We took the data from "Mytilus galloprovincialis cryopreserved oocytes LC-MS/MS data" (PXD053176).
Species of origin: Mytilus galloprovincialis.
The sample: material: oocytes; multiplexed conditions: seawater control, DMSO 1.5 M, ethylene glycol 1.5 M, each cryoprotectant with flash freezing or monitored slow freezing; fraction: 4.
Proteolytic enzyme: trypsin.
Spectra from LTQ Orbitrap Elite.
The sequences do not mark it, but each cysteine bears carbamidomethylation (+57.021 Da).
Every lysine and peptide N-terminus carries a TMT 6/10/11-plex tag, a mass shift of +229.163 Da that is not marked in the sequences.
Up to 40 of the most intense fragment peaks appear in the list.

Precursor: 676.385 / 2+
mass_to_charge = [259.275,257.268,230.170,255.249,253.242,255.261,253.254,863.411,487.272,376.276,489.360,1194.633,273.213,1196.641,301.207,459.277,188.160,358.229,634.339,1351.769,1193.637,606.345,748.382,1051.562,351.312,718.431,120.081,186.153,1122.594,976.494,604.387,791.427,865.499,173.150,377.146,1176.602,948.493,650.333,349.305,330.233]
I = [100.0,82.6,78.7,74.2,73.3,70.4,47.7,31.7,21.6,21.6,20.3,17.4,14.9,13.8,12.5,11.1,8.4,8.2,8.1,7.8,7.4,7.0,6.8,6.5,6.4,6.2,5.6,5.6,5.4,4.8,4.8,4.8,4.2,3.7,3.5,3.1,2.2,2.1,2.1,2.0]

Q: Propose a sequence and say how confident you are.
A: AGEFNDLK
Assignment confidence: high
Other contenders: none found

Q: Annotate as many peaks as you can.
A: 230.170 -> whole tag, 863.411 -> b6+, 487.272 -> b3+, 376.276 -> y1+, 489.360 -> y2+, 273.213 -> a1+, 301.207 -> b1+, 459.277 -> a3+, 358.229 -> b2+, 634.339 -> b4+, 1351.769 -> prec+, 606.345 -> a4+, 748.382 -> b5+, 1051.562 -> y7+, 718.431 -> y4+, 120.081 -> Imm-F, 976.494 -> b7+, 604.387 -> y3+, 865.499 -> y5+, 377.146 -> int FND, 948.493 -> a7+, 330.233 -> a2+

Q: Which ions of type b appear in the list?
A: b1, b2, b3, b4, b5, b6 and b7.

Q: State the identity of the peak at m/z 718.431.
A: m/z: 718.431 | Ion: y4+ | Description: the last 4 residues (NDLK), charge 1+

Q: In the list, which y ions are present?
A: y1, y2, y3, y4, y5 and y7.

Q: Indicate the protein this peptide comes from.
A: 2,4-dienoyl-CoA reductase, mitochondrial (MGAL_10B013943, A0A8B6F3D1), residues 86 to 93.